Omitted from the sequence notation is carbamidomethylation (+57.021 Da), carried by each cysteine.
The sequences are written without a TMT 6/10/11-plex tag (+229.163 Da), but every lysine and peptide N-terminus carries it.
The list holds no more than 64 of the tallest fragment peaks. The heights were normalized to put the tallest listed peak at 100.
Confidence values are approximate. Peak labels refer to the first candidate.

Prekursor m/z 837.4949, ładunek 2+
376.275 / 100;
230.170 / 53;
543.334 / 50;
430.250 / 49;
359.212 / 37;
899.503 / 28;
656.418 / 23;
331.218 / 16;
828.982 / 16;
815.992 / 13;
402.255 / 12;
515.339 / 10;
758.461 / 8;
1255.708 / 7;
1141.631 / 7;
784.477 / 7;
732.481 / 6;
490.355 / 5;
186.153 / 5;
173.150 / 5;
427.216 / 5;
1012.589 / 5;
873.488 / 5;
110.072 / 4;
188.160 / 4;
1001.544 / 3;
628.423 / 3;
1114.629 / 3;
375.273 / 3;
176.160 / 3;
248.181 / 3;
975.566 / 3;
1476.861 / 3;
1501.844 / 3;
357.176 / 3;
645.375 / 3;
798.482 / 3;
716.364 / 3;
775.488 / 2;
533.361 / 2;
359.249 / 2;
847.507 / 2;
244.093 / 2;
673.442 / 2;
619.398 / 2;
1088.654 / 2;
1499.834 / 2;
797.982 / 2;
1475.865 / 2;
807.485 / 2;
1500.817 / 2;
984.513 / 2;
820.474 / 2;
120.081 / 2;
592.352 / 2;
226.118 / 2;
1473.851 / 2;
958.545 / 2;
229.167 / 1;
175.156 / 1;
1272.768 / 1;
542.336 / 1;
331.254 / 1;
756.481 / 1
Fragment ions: 376.275: y1 | 533.361: y2 | 775.488: y4 | 359.212: b1 | 430.250: b2 | 543.334: b3 | 656.418: b4 | 784.477: b5 | 899.503: b6 | 1012.589: b7 | 1141.631: b8 | 359.249: y1-NH3 | 645.375: y3-NH3 | 758.461: y4-NH3 | 873.488: y5-NH3 | 1001.544: y6-NH3 | 1114.629: y7-NH3 | 331.218: a1 | 402.255: a2 | 515.339: a3 | 628.423: a4 | 756.481: a5 | 828.982: parent-NH3++ | 244.093: int QD | 357.176: int IQD | 230.170: cleaved tag
Proposed peptide: EALIQDLER(cit)K (probable, 90%)
Chemical formula: C68[13C]8H130N16[15N]2O23
Mass error: -0.8 ppm
Intensity explained: 80%
Bonds covered: 9 of 9
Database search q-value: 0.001
Protein's organism: Mus musculus
Measured neutral mass: 1672.975 Da

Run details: The sample was taken from Mus musculus. Conditions of this sample: strain: C57BL/6 background; material: tibialis anterior muscle; health: mixed: healthy and Duchenne muscular dystrophy models; time: 80 weeks of age; multiplexed genotypes: wild type, mdx, mdx52 (3 mice each); fraction: IEF fraction 26. The peptides come from proteins digested with trypsin. MS2 spectra: HCD, acquired on Q Exactive.